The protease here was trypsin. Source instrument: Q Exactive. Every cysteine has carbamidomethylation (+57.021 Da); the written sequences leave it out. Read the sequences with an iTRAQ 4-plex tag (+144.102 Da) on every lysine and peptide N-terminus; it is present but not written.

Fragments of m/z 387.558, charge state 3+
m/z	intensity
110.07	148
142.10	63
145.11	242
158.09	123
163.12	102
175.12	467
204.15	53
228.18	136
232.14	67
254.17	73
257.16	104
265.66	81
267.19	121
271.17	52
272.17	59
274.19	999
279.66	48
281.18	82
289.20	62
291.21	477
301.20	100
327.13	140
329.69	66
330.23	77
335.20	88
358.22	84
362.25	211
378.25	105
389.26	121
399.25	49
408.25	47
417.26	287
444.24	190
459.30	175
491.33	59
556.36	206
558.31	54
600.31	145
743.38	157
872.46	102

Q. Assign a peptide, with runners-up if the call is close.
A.
  SGKPGGDVR (99%)

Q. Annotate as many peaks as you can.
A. 145.11: cleaved tag | 158.09: y1-17 | 175.12: y1 | 204.15: a1 | 232.14: b1 | 257.16: y2-17 | 274.19: y2 | 281.18: b3(2+) | 327.13: int PGGD | 358.22: b5(2+) | 444.24: b7(2+) | 600.31: y6

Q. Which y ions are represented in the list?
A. y1, y2 and y6.